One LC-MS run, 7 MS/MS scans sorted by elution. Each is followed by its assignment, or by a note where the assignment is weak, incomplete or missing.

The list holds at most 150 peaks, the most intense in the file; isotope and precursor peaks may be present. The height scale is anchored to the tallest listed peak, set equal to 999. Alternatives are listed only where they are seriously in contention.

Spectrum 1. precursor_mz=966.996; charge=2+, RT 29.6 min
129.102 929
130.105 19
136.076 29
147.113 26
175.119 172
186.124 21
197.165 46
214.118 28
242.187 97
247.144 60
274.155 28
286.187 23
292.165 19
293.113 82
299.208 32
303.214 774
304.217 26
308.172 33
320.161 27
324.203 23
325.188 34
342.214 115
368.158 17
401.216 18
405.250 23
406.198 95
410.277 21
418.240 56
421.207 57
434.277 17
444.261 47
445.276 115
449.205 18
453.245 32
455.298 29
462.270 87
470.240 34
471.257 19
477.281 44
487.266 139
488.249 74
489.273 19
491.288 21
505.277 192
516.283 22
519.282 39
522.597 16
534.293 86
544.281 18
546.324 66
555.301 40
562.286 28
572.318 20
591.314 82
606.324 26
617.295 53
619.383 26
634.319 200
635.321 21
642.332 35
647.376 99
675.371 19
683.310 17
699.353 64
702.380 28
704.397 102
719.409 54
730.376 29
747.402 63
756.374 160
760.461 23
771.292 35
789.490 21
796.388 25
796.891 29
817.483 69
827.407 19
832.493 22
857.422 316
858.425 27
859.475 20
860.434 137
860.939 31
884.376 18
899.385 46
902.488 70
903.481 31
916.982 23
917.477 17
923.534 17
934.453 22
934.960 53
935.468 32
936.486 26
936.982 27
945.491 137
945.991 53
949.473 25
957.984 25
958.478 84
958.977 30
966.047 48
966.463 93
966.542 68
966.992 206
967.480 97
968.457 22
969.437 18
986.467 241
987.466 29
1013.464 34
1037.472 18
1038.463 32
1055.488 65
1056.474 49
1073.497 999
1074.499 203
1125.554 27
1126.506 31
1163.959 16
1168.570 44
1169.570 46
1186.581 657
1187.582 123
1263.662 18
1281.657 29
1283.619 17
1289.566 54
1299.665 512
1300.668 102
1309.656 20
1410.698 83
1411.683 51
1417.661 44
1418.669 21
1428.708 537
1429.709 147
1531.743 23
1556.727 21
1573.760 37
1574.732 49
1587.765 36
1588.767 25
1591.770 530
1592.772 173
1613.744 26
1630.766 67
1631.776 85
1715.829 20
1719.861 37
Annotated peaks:
136.076 imm. Y
175.119 y1
186.124 a2
214.118 b2
242.187 int(LK)
286.187 y2-NH3
292.165 int(KY)
293.113 int(YE)
303.214 y2
304.217 y2 13C
324.203 b3-H2O
325.188 b3-NH3
342.214 b3
401.216 y3-NH3
405.250 int(LKY)
406.198 int(YEL)
418.240 y3
421.207 int(KYE)
477.281 a4
487.266 b4-H2O
488.249 b4-NH3
505.277 b4
519.282 int(YELI)
534.293 int(LKYE)
555.301 y4
606.324 a5
617.295 b5-NH3
634.319 b5
635.321 b5 13C
642.332 y5
699.353 y6
719.409 a6
730.376 b6-NH3
747.402 b6
756.374 y7
796.388 y14(2+)
796.891 y14(2+) 13C
857.422 y8
858.425 y8 13C
860.434 y15(2+)
860.939 y15(2+) 13C
916.982 y16(2+)
917.477 y16(2+) 13C
957.984 p-H2O(2+)
958.478 p-NH3(2+)
958.977 p-NH3(2+) 13C
966.992 p(2+)
969.437 y9-NH3
986.467 y9
987.466 y9 13C
1055.488 y10-H2O
1056.474 y10-NH3
1073.497 y10
1074.499 y10 13C
1168.570 y11-H2O
1169.570 y11-H2O 13C
1186.581 y11
1187.582 y11 13C
1281.657 y12-H2O
1299.665 y12
1300.668 y12 13C
1410.698 y13-H2O
1411.683 y13-NH3
1428.708 y13
1429.709 y13 13C
1573.760 y14-H2O
1574.732 y14-NH3
1591.770 y14
1592.772 y14 13C
1613.744 b15-NH3
1630.766 b15
1631.776 b15 13C
1719.861 y15
Putative peptide: [Carbamyl]-GLKYELISETGGSHDKR
P(correct): 99%
Not ruled out: -
Formula: C82H133N25O29

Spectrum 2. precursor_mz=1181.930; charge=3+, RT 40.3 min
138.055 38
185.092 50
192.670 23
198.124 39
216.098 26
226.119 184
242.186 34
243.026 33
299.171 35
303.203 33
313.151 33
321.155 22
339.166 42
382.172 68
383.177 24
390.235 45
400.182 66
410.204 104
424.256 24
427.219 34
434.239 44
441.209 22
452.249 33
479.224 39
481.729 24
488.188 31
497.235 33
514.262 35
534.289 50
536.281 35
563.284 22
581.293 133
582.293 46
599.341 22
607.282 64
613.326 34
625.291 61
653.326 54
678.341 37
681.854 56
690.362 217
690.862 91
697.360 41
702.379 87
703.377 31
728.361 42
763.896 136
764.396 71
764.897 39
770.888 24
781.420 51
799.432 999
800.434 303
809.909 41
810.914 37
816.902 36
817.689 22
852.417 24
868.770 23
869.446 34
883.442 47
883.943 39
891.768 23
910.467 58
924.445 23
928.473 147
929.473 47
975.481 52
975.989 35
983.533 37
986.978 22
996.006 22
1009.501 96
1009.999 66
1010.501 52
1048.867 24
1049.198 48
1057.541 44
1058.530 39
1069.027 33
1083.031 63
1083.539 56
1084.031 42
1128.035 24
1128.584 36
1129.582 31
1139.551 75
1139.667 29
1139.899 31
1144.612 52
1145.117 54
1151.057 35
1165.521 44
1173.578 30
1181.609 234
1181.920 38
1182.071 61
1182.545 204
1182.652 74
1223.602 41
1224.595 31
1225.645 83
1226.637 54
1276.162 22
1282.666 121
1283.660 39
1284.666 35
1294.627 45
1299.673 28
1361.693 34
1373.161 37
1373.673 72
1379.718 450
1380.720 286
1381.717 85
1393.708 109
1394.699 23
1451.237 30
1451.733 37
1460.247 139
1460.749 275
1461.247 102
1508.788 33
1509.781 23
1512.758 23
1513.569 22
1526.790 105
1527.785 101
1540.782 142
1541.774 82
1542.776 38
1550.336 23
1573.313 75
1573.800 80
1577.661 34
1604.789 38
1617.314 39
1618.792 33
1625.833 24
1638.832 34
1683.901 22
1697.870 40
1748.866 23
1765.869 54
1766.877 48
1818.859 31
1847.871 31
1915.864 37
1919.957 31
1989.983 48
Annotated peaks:
185.092 int(SP)
198.124 int(PQ-CO)
216.098 b3
226.119 int(PQ)
303.203 y3
313.151 b4
339.166 int(PGPS)
382.172 b5-H2O
383.177 b5-H2O 13C
390.235 y4
400.182 b5
410.204 int(PSPQ)
427.219 int(PSLE)
452.249 int(PGPSL)
479.224 b6-H2O
497.235 b6
534.289 y6
581.293 int(PSGELP)
582.293 int(PSGELP) 13C
607.282 b7-H2O
613.326 y13(2+)
625.291 b7
681.854 y15-NH3(2+)
690.362 y15(2+)
690.862 y15(2+) 13C
702.379 y8
703.377 y8 13C
763.896 y16(2+)
764.396 y16(2+) 13C
764.897 y16(2+) 13C2
781.420 y9-H2O
799.432 y9
800.434 y9 13C
910.467 y10-H2O
924.445 b19(2+)
928.473 y10
929.473 y10 13C
1009.501 b21(2+)
1009.999 b21(2+) 13C
1010.501 b21(2+) 13C2
1083.031 b22(2+)
1083.539 b22(2+) 13C
1128.584 y12
1129.582 y12 13C
1151.057 b24-H2O(2+)
1225.645 y13
1282.666 y14
1283.660 y14 13C
1284.666 y14 13C2
1361.693 b14
1379.718 y15
1380.720 y15 13C
1381.717 y15 13C2
1451.237 y30-H2O(2+)
1451.733 y30-H2O(2+) 13C
1460.247 y30(2+)
1460.749 y30(2+) 13C
1461.247 y30(2+) 13C2
1508.788 y16-H2O
1509.781 y16-H2O 13C
1526.790 y16
1527.785 y16 13C
1604.789 b16
1847.871 b19
Putative peptide: AGSPSPQPSGELPRKDGADAVFPGPSLEPPAGSSGVK
P(correct): 99%
Not ruled out: -
Formula: C154H243N43O53; Source protein: Rho GTPase-activating protein 45 (ARHGAP45, Q92619); Location: 21-57

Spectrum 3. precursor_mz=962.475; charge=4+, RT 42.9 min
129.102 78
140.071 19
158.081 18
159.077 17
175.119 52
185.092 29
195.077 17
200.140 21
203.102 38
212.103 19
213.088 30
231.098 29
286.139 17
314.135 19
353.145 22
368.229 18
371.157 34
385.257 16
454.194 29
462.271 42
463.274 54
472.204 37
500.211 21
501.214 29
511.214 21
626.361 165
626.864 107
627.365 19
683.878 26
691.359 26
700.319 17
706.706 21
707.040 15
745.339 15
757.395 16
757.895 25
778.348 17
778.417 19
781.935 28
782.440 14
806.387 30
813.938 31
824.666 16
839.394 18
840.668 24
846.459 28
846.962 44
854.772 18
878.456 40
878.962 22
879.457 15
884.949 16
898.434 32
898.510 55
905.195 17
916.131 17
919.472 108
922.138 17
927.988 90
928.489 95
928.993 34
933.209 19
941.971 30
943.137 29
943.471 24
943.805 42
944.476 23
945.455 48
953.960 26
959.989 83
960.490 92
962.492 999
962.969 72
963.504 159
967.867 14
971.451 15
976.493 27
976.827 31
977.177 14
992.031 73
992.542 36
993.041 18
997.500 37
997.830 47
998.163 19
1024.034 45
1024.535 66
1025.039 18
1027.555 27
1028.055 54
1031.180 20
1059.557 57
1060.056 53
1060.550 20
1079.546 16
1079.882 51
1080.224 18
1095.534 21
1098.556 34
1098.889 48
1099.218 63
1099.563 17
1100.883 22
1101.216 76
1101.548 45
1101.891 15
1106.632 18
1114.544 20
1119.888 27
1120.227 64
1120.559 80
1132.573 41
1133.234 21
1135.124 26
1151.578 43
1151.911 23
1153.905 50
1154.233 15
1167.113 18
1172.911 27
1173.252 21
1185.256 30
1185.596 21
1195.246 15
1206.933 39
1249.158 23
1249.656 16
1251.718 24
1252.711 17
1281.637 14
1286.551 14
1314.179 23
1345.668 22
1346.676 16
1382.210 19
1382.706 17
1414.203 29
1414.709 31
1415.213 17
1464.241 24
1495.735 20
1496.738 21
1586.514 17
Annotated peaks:
175.119 y1
203.102 a2
213.088 b2-H2O
231.098 b2
314.135 b3-H2O
368.229 y3-NH3
371.157 b4-H2O
385.257 y3
472.204 b5-H2O
626.361 y12(2+)
626.864 y12(2+) 13C
627.365 y12(2+) 13C2
683.878 y13(2+)
706.706 y19(3+)
707.040 y19(3+) 13C
757.395 y14(2+)
757.895 y14(2+) 13C
781.935 y15-CH4SO(2+)
782.440 y15-CH4SO(2+) 13C
813.938 y15(2+)
839.394 b9-H2O
846.459 y16-CH4SO(2+)
846.962 y16-CH4SO(2+) 13C
878.456 y16(2+)
878.962 y16(2+) 13C
879.457 y16(2+) 13C2
927.988 y17-CH4SO(2+)
928.489 y17-CH4SO(2+) 13C
928.993 y17-CH4SO(2+) 13C2
943.137 y25(3+)
943.471 y25(3+) 13C
943.805 y25(3+) 13C2
959.989 y17(2+)
960.490 y17(2+) 13C
992.031 y18-CH4SO(2+)
997.500 y26(3+)
997.830 y26(3+) 13C
998.163 y26(3+) 13C2
1024.034 y18(2+)
1024.535 y18(2+) 13C
1025.039 y18(2+) 13C2
1027.555 y19-CH4SO(2+)
1028.055 y19-CH4SO(2+) 13C
1059.557 y19(2+)
1060.056 y19(2+) 13C
1060.550 y19(2+) 13C2
1100.883 y29(3+)
1101.216 y29(3+) 13C
1101.548 y29(3+) 13C2
1101.891 y29(3+) 13C3
1106.632 y10-NH3
1119.888 y30(3+)
1120.227 y30(3+) 13C
1120.559 y30(3+) 13C2
1251.718 y12
1252.711 y12 13C
1286.551 b12
1345.668 y24(2+)
1382.210 y25-CH4SO(2+)
1382.706 y25-CH4SO(2+) 13C
1414.203 y25(2+)
1414.709 y25(2+) 13C
1415.213 y25(2+) 13C2
1495.735 y26(2+)
1496.738 y14-NH3
Putative peptide: ETTGTGPNVYHENDTIAKYEIM[Oxidation]DGAPVRGESIPIR
P(correct): 90%
Not ruled out: -
Formula: C165H260N46O58S; Source protein: Vacuolar protein sorting-associated protein 26B (VPS26B, Q4G0F5); Location: 213-247

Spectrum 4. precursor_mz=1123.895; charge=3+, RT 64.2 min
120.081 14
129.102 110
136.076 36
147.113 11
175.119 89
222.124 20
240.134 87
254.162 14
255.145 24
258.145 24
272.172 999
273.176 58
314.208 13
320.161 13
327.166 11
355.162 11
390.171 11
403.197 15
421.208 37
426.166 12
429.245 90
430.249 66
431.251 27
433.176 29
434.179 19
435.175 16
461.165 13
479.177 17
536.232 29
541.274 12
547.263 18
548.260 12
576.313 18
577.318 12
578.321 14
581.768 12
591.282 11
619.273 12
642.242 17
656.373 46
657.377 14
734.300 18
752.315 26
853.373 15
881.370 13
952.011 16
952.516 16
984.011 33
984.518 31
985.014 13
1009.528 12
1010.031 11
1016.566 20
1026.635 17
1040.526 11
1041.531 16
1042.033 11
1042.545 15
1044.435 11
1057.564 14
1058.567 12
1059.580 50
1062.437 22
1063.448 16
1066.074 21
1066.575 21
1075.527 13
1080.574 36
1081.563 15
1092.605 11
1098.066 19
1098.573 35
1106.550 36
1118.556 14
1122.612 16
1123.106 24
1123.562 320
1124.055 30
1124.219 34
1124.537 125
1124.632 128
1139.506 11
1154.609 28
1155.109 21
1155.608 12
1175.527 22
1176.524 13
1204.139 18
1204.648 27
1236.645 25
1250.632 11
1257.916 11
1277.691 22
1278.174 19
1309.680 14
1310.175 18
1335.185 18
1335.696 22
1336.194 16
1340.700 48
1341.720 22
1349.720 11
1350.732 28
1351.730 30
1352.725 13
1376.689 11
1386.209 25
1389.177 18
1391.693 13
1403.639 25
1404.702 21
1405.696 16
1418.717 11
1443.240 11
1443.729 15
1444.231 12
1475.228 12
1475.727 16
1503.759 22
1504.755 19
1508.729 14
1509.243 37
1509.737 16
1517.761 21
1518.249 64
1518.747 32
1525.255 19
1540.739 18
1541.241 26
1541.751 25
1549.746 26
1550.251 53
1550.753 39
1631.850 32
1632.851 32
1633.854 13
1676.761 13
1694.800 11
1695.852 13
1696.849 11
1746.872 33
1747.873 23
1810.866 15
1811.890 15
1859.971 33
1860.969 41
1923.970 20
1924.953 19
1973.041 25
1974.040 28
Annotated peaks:
120.081 imm. F
136.076 imm. Y
175.119 y1
240.134 b2-H2O
254.162 y2-H2O
255.145 y2-NH3
258.145 b2
272.172 y2
273.176 y2 13C
403.197 b3-H2O
421.208 b3
426.166 int(DFY)
479.177 int(DTDF)
536.232 b4
619.273 b5-H2O
734.300 b6-H2O
752.315 b6
881.370 b7-H2O
952.011 y16-CH4SO(2+)
952.516 y16-CH4SO(2+) 13C
984.011 y16(2+)
984.518 y16(2+) 13C
985.014 y16(2+) 13C2
1009.528 y17-CH4SO(2+)
1010.031 y17-CH4SO(2+) 13C
1041.531 y17(2+)
1042.033 y17(2+) 13C
1044.435 b8-H2O
1062.437 b8
1063.448 b8 13C
1066.074 y18-CH4SO(2+)
1066.575 y18-CH4SO(2+) 13C
1075.527 y9-CH4SO
1098.066 y18(2+)
1098.573 y18(2+) 13C
1122.612 y19-CH4SO(2+)
1123.106 y19-CH4SO(2+) 13C
1139.506 y9
1154.609 y19(2+)
1155.109 y19(2+) 13C
1155.608 y19(2+) 13C2
1175.527 b9
1176.524 b9 13C
1309.680 y21(2+)
1310.175 y21(2+) 13C
1376.689 y11-H2O
1403.639 b11
1475.228 y24(2+)
1475.727 y24(2+) 13C
1540.739 b25-H2O(2+)
1541.241 b25-H2O(2+) 13C
1541.751 b25-H2O(2+) 13C2
1549.746 b25(2+)
1550.251 b25(2+) 13C
1550.753 b25(2+) 13C2
1694.800 b13
Putative peptide: EKYDTDFYILDKYPLAVRPFYTM[Oxidation]PDPR
P(correct): 90%
Not ruled out: -
Formula: C158H229N35O45S; Source protein: Aspartate--tRNA ligase, cytoplasmic (DARS1, P14868); Location: 382-408

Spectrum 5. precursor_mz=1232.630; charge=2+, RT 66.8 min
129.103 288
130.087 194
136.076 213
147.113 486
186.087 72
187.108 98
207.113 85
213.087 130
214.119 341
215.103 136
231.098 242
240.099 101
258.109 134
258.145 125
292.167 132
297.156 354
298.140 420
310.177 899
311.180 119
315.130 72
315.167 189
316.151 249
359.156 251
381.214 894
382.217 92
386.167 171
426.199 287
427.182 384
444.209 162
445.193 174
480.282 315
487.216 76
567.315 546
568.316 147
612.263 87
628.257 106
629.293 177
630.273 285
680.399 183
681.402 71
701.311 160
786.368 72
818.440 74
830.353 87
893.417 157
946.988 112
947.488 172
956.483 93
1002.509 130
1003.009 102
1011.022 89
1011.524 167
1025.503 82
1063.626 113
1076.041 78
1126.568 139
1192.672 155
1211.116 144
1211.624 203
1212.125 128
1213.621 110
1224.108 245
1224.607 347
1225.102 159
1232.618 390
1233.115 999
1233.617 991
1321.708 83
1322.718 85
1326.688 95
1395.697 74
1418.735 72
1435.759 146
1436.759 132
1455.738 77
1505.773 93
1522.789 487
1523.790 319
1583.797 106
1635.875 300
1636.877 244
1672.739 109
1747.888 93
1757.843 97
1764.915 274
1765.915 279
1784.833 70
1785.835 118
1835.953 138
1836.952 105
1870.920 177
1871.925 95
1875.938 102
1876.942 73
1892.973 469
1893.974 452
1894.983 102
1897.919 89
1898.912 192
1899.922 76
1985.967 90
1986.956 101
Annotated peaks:
129.103 y1-H2O
130.087 y1-NH3
136.076 imm. Y
147.113 y1
186.087 int(QG)
187.108 int(SV)
213.087 int(TE-H2O)
214.119 b2
231.098 int(TE)
240.099 int(EQ-H2O)
258.109 int(EQ)
258.145 int(SVA)
292.167 y2-H2O
297.156 b3-H2O
310.177 y2
311.180 y2 13C
315.130 int(EQG)
315.167 b3
359.156 int(TEQ)
381.214 y3
382.217 y3 13C
386.167 int(EQGA)
426.199 b4-H2O
444.209 b4
480.282 y4
567.315 y5
568.316 y5 13C
612.263 b6-NH3
629.293 b6
680.399 y6
681.402 y6 13C
818.440 y14(2+)
946.988 y17(2+)
947.488 y17(2+) 13C
1002.509 y18-NH3(2+)
1003.009 y18-NH3(2+) 13C
1011.022 y18(2+)
1011.524 y18(2+) 13C
1063.626 y9
1192.672 y10
1224.108 p-NH3(2+)
1224.607 p-NH3(2+) 13C
1225.102 p-NH3(2+) 13C2
1232.618 p(2+)
1233.115 p(2+) 13C
1233.617 p(2+) 13C2
1321.708 y11
1322.718 y11 13C
1418.735 y12-NH3
1435.759 y12
1436.759 y12 13C
1505.773 y13-NH3
1522.789 y13
1523.790 y13 13C
1635.875 y14
1636.877 y14 13C
1747.888 y15-NH3
1764.915 y15
1765.915 y15 13C
1784.833 b16
1785.835 b16 13C
1835.953 y16
1836.952 y16 13C
1875.938 y17-NH3
1876.942 y17-NH3 13C
1892.973 y17
1893.974 y17 13C
1894.983 y17 13C2
1897.919 b17
1898.912 b17 13C
1899.922 b17 13C2
Putative peptide: [Carbamyl]-AVTEQGAELSNEERNLLSVAYK
P(correct): 99%
Not ruled out: -
Formula: C104H170N30O39; Source protein: 14-3-3 protein theta (YWHAQ, P27348); Location: 28-49

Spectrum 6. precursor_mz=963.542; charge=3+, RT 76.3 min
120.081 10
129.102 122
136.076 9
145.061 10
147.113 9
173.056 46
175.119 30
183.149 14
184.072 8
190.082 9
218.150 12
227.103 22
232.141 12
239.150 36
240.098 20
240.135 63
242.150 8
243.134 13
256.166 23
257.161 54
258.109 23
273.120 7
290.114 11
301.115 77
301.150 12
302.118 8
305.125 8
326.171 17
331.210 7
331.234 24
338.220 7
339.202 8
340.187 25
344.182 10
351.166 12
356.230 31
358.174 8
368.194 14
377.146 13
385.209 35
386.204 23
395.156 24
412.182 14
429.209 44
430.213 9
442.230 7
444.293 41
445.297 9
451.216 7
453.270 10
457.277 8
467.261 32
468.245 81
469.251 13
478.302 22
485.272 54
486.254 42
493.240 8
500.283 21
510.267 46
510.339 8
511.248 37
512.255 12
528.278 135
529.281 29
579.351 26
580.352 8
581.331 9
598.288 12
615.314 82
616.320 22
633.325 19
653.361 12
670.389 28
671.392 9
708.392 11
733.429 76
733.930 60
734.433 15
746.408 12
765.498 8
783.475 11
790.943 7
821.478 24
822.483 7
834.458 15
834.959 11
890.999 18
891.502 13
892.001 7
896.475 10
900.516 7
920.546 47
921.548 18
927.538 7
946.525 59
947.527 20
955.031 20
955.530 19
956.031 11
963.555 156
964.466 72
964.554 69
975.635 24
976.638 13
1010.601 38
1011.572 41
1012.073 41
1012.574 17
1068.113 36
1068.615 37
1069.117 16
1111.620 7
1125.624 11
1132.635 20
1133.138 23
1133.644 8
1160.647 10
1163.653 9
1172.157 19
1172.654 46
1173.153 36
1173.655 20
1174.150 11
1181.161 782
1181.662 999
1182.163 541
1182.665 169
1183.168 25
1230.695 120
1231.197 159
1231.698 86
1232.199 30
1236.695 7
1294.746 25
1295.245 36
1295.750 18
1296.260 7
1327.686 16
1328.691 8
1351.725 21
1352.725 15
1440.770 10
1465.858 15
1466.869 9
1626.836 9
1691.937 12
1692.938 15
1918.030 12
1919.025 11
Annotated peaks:
145.061 a1
173.056 b1
175.119 y1
227.103 int(PE)
242.150 int(LQ)
243.134 int(EI)
257.161 y2-NH3
273.120 a2
301.115 b2
302.118 b2 13C
326.171 int(VPE)
331.210 y3
340.187 int(PEI)
356.230 int(QKV)
412.182 b3-NH3
429.209 b3
430.213 b3 13C
444.293 y4
445.297 y4 13C
453.270 int(PEIL)
500.283 a4
510.267 b4-H2O
511.248 b4-NH3
512.255 b4-NH3 13C
528.278 b4
529.281 b4 13C
581.331 int(PEILQ)
653.361 y6-NH3
670.389 y6
671.392 y6 13C
733.429 y13(2+)
733.930 y13(2+) 13C
734.433 y13(2+) 13C2
783.475 y7
790.943 y14(2+)
834.458 y15(2+)
834.959 y15(2+) 13C
890.999 y16(2+)
891.502 y16(2+) 13C
892.001 y16(2+) 13C2
946.525 y17-NH3(2+)
955.031 y17(2+)
955.530 y17(2+) 13C
956.031 y17(2+) 13C2
1010.601 y9
1011.572 y18(2+)
1012.073 y18(2+) 13C
1012.574 y18(2+) 13C2
1068.113 y19(2+)
1068.615 y19(2+) 13C
1069.117 y19(2+) 13C2
1125.624 y10
1132.635 y20(2+)
1133.138 y20(2+) 13C
1133.644 y20(2+) 13C2
1172.157 y21-H2O(2+)
1172.654 y21-NH3(2+)
1173.153 y21-NH3(2+) 13C
1173.655 y21-NH3(2+) 13C2
1174.150 y21-NH3(2+) 13C3
1181.161 y21(2+)
1181.662 y21(2+) 13C
1182.163 y21(2+) 13C2
1182.665 y21(2+) 13C3
1230.695 y22(2+)
1231.197 y22(2+) 13C
1231.698 y22(2+) 13C2
1232.199 y22(2+) 13C3
1294.746 y23(2+)
1295.245 y23(2+) 13C
1295.750 y23(2+) 13C2
1296.260 y23(2+) 13C3
1465.858 y13
1466.869 y13 13C
Putative peptide: [Carbamyl]-EQKVPEILQLSDALRDNILPELGVR
P(correct): 99%
Not ruled out: -
Formula: C126H214N36O41; Source protein: Cysteine--tRNA ligase, cytoplasmic (CARS1, P49589); Location: 604-628

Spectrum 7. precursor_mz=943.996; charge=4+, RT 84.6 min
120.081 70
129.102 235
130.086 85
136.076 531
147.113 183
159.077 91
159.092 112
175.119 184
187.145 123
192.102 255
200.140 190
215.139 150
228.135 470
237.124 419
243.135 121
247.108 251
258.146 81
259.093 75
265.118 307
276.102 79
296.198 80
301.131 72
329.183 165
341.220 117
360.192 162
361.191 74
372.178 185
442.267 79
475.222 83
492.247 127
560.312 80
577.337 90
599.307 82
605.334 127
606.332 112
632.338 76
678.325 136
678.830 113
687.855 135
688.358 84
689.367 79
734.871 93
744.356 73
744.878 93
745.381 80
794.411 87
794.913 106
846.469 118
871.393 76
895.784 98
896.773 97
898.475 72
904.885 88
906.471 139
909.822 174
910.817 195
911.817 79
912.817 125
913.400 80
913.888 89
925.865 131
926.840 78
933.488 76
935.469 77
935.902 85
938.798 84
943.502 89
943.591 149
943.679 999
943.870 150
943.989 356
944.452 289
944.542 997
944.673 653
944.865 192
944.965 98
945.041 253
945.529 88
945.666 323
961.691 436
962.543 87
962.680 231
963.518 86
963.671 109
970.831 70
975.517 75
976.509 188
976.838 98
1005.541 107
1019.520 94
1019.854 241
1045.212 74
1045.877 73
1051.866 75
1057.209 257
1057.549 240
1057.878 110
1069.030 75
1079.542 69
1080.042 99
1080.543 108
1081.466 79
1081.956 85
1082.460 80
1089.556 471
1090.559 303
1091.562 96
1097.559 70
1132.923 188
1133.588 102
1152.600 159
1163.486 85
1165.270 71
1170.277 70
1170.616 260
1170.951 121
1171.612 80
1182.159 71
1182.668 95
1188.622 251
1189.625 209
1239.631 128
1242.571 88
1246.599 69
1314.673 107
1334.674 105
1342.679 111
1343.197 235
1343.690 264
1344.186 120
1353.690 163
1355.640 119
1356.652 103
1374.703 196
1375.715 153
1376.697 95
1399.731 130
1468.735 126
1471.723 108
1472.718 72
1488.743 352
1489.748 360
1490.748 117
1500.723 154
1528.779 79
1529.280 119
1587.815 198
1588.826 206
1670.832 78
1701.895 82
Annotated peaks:
129.102 y1-H2O
130.086 y1-NH3
136.076 imm. Y
147.113 y1
159.092 imm. W
237.124 a2
247.108 b2-H2O
265.118 b2
360.192 b3-H2O
475.222 b4-NH3
492.247 b4
577.337 a5
605.334 b5
976.509 b8
1079.542 y18(2+)
1080.042 y18(2+) 13C
1080.543 y18(2+) 13C2
1170.277 y31(3+)
1170.616 y31(3+) 13C
1170.951 y31(3+) 13C2
1342.679 b24(2+)
Putative peptide: YTLNILEEIGGGQKVNDDIIVNWVN[Deamidated]ETLREAKK
P(correct): 15%
Not ruled out: YTLNILEEIGGGQKVNDDIIVN[Deamidated]WVNETLREAKK (prob. 15%); YTLNILEEIGGGQKVN[Deamidated]DDIIVNWVNETLREAKK (prob. 10%); YTLNILEEIGGGQ[Deamidated]KVNDDIIVNWVNETLREAKK (prob. 10%); something unlisted (prob. 50%)
The peaks do not settle the modification site.

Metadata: Taxonomy: Homo sapiens. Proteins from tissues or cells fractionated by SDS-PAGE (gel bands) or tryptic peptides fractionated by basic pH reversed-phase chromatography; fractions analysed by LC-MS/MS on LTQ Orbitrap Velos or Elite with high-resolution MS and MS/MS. Experimental condition: clinical group: histologically normal; time: adult; material: natural killer cells; extract: basic reversed-phase peptide fractionation; method: basic reversed-phase fractionation, LTQ Orbitrap Elite; fraction: 14. The proteins were cleaved with trypsin. Which fragmentation method? HCD.